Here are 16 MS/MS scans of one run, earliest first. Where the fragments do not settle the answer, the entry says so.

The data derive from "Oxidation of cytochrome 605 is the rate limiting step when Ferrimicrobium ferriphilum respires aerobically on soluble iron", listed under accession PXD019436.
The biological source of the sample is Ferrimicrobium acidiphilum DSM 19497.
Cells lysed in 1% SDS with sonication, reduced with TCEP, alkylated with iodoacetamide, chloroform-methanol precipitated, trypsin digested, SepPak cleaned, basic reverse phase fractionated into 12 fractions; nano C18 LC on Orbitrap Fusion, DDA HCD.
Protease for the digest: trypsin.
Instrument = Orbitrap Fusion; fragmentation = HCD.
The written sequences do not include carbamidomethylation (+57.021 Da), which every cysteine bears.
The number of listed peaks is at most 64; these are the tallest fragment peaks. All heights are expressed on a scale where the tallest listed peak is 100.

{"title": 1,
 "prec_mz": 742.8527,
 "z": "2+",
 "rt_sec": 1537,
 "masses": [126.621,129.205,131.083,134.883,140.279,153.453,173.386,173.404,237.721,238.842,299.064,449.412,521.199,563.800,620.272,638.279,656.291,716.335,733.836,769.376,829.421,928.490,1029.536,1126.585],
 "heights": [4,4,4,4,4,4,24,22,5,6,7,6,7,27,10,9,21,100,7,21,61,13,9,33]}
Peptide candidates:
#1 EGGDPTVIPNSEGGR [good, 90%]
Modifications: none
Theoretical neutral mass: 1483.6903 Da
Cleavage: one end was not made by the enzyme
Fragment ions:
563.80: y11(2+)
638.28: b7-H2O
656.29: b7
716.34: y7
769.38: b8
829.42: y8
928.49: y9
1029.54: y10
1126.59: y11

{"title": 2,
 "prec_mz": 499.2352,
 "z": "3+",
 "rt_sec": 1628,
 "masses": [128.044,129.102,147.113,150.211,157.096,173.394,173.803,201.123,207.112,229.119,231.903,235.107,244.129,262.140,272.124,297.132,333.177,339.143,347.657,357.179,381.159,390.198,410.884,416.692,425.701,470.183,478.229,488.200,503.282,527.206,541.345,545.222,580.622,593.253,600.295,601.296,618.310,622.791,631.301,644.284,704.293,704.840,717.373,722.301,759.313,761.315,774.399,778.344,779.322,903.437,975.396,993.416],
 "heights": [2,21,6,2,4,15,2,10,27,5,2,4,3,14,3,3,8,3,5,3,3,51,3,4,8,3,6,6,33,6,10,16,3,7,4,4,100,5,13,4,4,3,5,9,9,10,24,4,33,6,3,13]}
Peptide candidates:
#1 SFKDN(+0.98)EGVDLGADK [firm, 99%]
Modifications: deamidation on N5
Theoretical neutral mass: 1494.6838 Da
Fragment ions:
129.10: y1-H2O
147.11: y1
157.10: GV internal
201.12: DL-CO internal
207.11: a2
229.12: DL internal
235.11: b2
244.13: y2-H2O
262.14: y2
272.12: GVD internal
297.13: b5(2+)
333.18: y3
357.18: DLGA internal
381.16: b7-H2O(2+)
390.20: y4
478.23: b4
488.20: KDN(+0.98)E internal
503.28: y5
593.25: b5
600.30: y6-H2O
618.31: y6
622.79: y12-NH3(2+)
631.30: y12(2+)
704.29: b6-H2O
704.84: y13(2+)
717.37: y7
722.30: b6
761.32: b7-H2O
774.40: y8
779.32: b7
903.44: y9
993.42: b9

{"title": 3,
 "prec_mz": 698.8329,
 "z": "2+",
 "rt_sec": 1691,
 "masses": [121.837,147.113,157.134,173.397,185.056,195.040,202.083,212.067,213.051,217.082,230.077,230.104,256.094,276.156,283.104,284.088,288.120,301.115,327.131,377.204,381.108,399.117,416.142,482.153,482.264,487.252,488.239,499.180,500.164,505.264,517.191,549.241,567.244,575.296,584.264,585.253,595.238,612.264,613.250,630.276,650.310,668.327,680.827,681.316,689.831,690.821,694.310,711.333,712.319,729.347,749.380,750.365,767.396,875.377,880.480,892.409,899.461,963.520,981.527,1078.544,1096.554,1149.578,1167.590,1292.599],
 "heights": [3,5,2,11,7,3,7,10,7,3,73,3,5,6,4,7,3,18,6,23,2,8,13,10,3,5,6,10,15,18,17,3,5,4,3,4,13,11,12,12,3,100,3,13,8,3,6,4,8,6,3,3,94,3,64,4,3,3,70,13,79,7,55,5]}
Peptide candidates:
#1 NN(+0.98)ADTLVYQTEK [fair, 80%]
#2 N(+0.98)NADTLVYQTEK [speculative, 15%]
These differ only in where the modification sits.
Fragment ions under the best match:
147.11: y1
202.08: a2
212.07: b2-H2O
213.05: b2-NH3
217.08: DT internal
230.08: b2
276.16: y2
283.10: b3-H2O
284.09: b3-NH3
288.12: ADT internal
301.12: b3
377.20: y3
399.12: b4-NH3
416.14: b4
482.26: y8-H2O(2+)
487.25: y4-H2O
488.24: y4-NH3
499.18: b5-H2O
500.16: b5-NH3
505.26: y4
517.19: b5
575.30: y10-H2O(2+)
612.26: b6-H2O
613.25: b6-NH3
630.28: b6
650.31: y5-H2O
668.33: y5
689.83: parent-H2O(2+)
711.33: b7-H2O
712.32: b7-NH3
729.35: b7
749.38: y6-H2O
750.37: y6-NH3
767.40: y6
875.38: b8-NH3
880.48: y7
892.41: b8
963.52: y8-H2O
981.53: y8
1078.54: y9-H2O
1096.55: y9
1149.58: y10-H2O
1167.59: y10

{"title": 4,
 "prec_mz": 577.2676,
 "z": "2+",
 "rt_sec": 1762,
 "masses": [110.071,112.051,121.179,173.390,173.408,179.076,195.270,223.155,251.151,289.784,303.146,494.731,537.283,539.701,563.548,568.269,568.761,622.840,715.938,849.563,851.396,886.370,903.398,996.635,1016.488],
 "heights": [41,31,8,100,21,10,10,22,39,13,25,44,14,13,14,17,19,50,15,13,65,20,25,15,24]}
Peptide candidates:
#1 HLQDEVEHF [firm, 98%]
Modifications: none
Theoretical neutral mass: 1152.5200 Da
Cleavage: one end was not made by the enzyme
Fragment ions:
110.07: imm H
223.16: a2
251.15: b2
303.15: y2
494.73: b8(2+)
568.27: parent-H2O(2+)
568.76: parent-NH3(2+)
851.40: b7
886.37: y7-NH3
903.40: y7
1016.49: y8

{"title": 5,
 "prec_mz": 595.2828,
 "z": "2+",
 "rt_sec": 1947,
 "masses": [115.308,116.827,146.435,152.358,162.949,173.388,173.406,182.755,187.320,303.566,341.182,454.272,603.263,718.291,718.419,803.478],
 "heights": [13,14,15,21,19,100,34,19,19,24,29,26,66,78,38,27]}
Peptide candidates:
#1 GTLSIDPGATEE [tentative, 60%]
Fragment ions:
341.18: b4-H2O
454.27: b5-H2O
603.26: y6
718.29: y7

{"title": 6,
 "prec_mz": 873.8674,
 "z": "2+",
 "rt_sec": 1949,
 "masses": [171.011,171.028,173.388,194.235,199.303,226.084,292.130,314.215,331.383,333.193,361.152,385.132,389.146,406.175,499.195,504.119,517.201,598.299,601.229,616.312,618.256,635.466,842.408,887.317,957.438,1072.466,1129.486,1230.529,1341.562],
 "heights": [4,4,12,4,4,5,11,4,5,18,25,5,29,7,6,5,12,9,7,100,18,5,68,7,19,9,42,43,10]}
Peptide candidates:
#1 AN(-17.03)GYQTGDDPEPGEWK [fair, 70%]
Fragment ions:
226.08: b3
292.13: YQ internal
333.19: y2
361.15: a4
389.15: b4
499.20: b5-H2O
517.20: b5
598.30: y5-H2O
601.23: b6-NH3
616.31: y5
618.26: b6
842.41: y7
887.32: b9-H2O
957.44: y8
1072.47: y9
1129.49: y10
1230.53: y11
1341.56: y12-NH3

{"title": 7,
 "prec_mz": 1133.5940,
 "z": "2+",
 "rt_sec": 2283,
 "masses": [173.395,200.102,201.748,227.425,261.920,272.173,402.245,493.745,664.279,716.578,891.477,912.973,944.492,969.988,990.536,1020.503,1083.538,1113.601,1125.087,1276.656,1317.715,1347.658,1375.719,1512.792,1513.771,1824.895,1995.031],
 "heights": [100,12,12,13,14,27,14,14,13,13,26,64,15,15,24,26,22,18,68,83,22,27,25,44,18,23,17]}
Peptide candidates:
#1 ILTNPSQHVYGLINSVQ(+0.98)EPR [tentative, 55%]
#2 ILTNPSQHVYGLIN(+0.98)SVQEPR [speculative, 25%]
These differ only in where the modification sits.
Fragment ions under the best match:
272.17: y2
891.48: b8
912.97: y16(2+)
969.99: y17(2+)
990.54: b9
1020.50: y18(2+)
1113.60: y10
1125.09: parent-NH3(2+)
1276.66: y11
1375.72: y12
1512.79: y13
1824.90: y16
1995.03: b18

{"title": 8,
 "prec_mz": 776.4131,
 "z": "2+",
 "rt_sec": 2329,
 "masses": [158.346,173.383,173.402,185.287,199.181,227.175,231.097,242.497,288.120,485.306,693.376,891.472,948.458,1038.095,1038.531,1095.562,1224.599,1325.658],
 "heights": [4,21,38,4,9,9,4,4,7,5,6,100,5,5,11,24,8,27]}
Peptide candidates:
#1 ILTEGFPTYGGLAGR [good, 90%]
Modifications: none
Theoretical neutral mass: 1550.8093 Da
Cleavage: one end was not made by the enzyme
Fragment ions:
199.18: a2
227.18: b2
231.10: TE internal
288.12: TEG internal
693.38: y7
891.47: y9
1038.53: y10
1095.56: y11
1224.60: y12
1325.66: y13

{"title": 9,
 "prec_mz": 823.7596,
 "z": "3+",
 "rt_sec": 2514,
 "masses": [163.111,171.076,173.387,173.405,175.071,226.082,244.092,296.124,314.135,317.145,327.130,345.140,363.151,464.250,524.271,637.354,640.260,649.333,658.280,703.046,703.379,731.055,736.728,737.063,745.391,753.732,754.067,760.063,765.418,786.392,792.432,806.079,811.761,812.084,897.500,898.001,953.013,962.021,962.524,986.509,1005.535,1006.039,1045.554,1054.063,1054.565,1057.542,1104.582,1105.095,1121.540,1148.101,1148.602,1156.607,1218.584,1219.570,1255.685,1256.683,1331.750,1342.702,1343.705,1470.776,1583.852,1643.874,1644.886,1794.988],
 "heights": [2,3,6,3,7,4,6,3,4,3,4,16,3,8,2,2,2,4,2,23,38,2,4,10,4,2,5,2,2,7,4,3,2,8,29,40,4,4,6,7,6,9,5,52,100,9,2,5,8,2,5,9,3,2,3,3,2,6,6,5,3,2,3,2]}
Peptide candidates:
#1 SSSTPSQ(+0.98)PIIQSVVASIHGQPYGK [good, 95%]
Modifications: deamidation on Q7
Theoretical neutral mass: 2468.2547 Da
Fragment ions:
175.07: b2
244.09: b3-H2O
296.12: PSQ(+0.98)-H2O internal
314.14: PSQ(+0.98) internal
345.14: b4-H2O
363.15: b4
464.25: y4
524.27: PSQ(+0.98)PI internal
637.35: PSQ(+0.98)PII internal
649.33: y6
736.73: y21(3+)
786.39: y7
792.43: y15(2+)
897.50: y17(2+)
898.00: y17(2+) isotope
953.01: y18-H2O(2+)
962.02: y18(2+)
962.52: y18(2+) isotope
986.51: y9
1005.54: y19(2+)
1006.04: y19(2+) isotope
1045.55: y20-NH3(2+)
1054.06: y20(2+)
1054.57: y20(2+) isotope
1057.54: y10
1104.58: y21(2+)
1148.10: y22(2+)
1148.60: y22(2+) isotope
1156.61: y11
1255.69: y12
1256.68: y12 isotope
1342.70: y13
1343.71: y13 isotope
1470.78: y14
1583.85: y15

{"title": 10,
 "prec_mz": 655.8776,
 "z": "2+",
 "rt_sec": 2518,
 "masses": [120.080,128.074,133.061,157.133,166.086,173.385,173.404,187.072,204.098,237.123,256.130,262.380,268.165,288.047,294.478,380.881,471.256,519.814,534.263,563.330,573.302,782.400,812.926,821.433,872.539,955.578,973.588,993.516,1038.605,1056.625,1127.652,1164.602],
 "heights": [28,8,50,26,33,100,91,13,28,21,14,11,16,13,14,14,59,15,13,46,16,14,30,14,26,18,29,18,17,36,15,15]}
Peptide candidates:
#1 AIQIHPLVTTAF [good, 90%]
Modifications: none
Theoretical neutral mass: 1309.7394 Da
Cleavage: one end was not made by the enzyme
Fragment ions:
120.08: imm F
157.13: a2
166.09: y1
237.12: y2
563.33: b5
872.54: b8
955.58: b9-H2O
973.59: b9
1056.63: b10-H2O
1127.65: b11-H2O

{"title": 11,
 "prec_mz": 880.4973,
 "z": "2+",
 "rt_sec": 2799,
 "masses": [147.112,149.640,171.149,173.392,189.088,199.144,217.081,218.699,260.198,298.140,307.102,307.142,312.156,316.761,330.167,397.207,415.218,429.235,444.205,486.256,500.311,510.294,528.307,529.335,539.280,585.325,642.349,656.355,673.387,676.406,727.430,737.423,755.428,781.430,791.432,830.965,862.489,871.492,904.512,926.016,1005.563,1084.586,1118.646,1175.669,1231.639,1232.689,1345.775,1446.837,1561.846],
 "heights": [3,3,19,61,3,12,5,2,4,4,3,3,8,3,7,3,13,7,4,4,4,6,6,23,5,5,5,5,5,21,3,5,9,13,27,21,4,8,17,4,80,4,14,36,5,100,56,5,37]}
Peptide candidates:
#1 VVN(+0.98)TLGGITIDFPTALK [firm, 99%]
Modifications: deamidation on N3
Theoretical neutral mass: 1758.9768 Da
Fragment ions:
147.11: y1
171.15: a2
189.09: N(+0.98)T-CO internal
199.14: b2
217.08: N(+0.98)T internal
260.20: y2
312.16: N(+0.98)TL-H2O internal
330.17: N(+0.98)TL internal
397.21: b4-H2O
415.22: b4
429.24: VN(+0.98)TL internal
500.31: a5
510.29: b5-H2O
528.31: b5
529.34: y5
585.33: b6
642.35: b7
673.39: y13(2+)
676.41: y6
737.42: b8-H2O
755.43: b8
781.43: y15(2+)
791.43: y7
830.97: y16(2+)
871.49: parent-H2O(2+)
904.51: y8
1005.56: y9
1084.59: b11
1118.65: y10
1175.67: y11
1231.64: b12
1232.69: y12
1345.78: y13
1446.84: y14
1561.85: y15

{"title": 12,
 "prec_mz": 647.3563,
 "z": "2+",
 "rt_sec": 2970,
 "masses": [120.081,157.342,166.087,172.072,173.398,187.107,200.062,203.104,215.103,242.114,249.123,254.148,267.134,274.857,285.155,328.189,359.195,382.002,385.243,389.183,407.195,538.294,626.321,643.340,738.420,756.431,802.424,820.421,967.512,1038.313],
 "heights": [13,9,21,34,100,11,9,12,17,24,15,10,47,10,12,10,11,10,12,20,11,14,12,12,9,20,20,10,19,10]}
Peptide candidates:
#1 GNISSLALIGTTF [firm, 99%]
Modifications: none
Theoretical neutral mass: 1292.6976 Da
Cleavage: one end was not made by the enzyme
Fragment ions:
120.08: imm F
166.09: y1
172.07: b2
203.10: TT internal
249.12: y2-H2O
267.13: y2
285.16: b3
359.20: SSLA internal
385.24: SLAL internal
407.20: y4-H2O
538.29: y5
626.32: b7-NH3
643.34: b7
738.42: b8-H2O
756.43: b8

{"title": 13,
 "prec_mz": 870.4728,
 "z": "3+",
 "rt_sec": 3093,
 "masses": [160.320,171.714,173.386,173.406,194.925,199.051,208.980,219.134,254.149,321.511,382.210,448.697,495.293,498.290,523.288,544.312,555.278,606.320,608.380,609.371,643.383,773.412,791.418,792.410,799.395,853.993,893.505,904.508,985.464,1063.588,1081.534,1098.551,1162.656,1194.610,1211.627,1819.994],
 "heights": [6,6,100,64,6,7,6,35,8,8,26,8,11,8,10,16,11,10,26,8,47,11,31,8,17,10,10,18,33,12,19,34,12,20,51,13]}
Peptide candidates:
#1 INSEGAQVGELLPVGQILPTSTSVSL [good, 90%]
Modifications: none
Theoretical neutral mass: 2608.3960 Da
Cleavage: one end was not made by the enzyme
Fragment ions:
219.13: y2
254.15: PVG internal
382.21: PVGQ internal
495.29: PVGQI internal
608.38: PVGQIL internal
773.41: y8-H2O
791.42: y8
799.40: b8
904.51: y9
985.46: b10
1081.53: b11-NH3
1098.55: b11
1194.61: b12-NH3
1211.63: b12

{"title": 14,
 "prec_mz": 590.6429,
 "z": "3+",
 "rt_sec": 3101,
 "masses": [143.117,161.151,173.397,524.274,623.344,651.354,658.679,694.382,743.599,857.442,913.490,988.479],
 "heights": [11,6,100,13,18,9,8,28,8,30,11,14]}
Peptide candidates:
#1 GLGLAEGALMYAVN(+0.98)YVK [good, 85%]
Modifications: deamidation on N14
Theoretical neutral mass: 1768.9070 Da
Fragment ions:
143.12: a2
524.27: y4
623.34: y5
651.35: b8-H2O
694.38: y6
857.44: y7
913.49: b10
988.48: y8

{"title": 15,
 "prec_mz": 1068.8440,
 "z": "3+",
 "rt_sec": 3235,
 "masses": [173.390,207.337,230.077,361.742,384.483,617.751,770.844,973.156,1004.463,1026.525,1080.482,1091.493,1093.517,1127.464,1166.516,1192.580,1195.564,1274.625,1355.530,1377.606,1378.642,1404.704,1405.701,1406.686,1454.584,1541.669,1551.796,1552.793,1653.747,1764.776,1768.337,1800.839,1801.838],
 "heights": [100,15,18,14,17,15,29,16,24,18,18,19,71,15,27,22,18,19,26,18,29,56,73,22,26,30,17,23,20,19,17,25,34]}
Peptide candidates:
#1 GGTAYFAEGPGASPNYIFPLTPSTNFSVDNL [tentative, 60%]
Fragment ions:
1093.52: y10
1166.52: b13
1377.61: b15
1404.70: y13
1405.70: y13 isotope
1551.80: y14
1552.79: y14 isotope
1653.75: b17
1800.84: b18
1801.84: b18 isotope

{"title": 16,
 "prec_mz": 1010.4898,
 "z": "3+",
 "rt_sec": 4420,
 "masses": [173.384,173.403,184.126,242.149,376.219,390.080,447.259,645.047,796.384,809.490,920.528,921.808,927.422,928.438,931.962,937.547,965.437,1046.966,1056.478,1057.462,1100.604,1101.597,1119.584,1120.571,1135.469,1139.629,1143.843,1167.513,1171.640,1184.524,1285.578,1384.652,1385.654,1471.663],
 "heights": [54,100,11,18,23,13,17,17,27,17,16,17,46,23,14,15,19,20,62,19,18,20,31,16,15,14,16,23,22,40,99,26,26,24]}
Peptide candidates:
#1 GLALNLNLQYAN(+0.98)GNTSVTQEMDAYASAAK [fair, 75%]
#2 GLALNLNLQYANGN(+0.98)TSVTQEMDAYASAAK [speculative, 15%]
These differ only in where the modification sits.
Fragment ions under the best match:
242.15: b3
376.22: y4
447.26: y5
796.38: y8
809.49: b8
920.53: b9-NH3
927.42: y9
937.55: b9
965.44: y19(2+)
1046.97: y20(2+)
1056.48: y10
1100.60: b10
1167.51: y22(2+)
1171.64: b11
1184.52: y11
1285.58: y12
1384.65: y13
1385.65: y26-H2O(2+)
1471.66: y14